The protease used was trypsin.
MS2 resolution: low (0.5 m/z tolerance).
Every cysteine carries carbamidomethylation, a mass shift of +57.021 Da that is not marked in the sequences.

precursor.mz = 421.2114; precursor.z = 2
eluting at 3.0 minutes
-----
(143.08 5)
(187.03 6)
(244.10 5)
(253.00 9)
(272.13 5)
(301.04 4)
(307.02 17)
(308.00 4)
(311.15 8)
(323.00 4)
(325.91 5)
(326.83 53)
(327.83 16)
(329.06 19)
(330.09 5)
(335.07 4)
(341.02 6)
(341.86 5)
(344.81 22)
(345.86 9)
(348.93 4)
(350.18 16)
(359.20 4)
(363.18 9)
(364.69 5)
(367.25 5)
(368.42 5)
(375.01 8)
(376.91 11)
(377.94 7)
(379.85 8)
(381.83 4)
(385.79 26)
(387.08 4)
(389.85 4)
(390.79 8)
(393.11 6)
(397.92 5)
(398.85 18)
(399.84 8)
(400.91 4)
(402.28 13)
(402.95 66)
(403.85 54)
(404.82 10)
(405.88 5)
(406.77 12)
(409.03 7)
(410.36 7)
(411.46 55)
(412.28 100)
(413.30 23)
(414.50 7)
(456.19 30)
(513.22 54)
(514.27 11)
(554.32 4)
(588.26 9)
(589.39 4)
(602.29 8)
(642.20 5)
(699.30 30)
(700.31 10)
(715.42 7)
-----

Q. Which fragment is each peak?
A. 143.08 b2; 272.13 y2; 311.15 b4-18; 329.06 b4; 350.18 y7^2+; 359.20 y3; 385.79 y8^2+; 412.28 parent-18^2+; 456.19 y4; 513.22 y5; 514.27 y5 M+1; 642.20 y6; 699.30 y7; 700.31 y7 M+1

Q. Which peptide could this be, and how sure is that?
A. AAGEGPSPR
Match probability: 0.99

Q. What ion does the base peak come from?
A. m/z 412.28, ion parent-18^2+, the whole peptide after loss of water.

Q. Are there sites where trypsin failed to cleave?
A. No missed sites.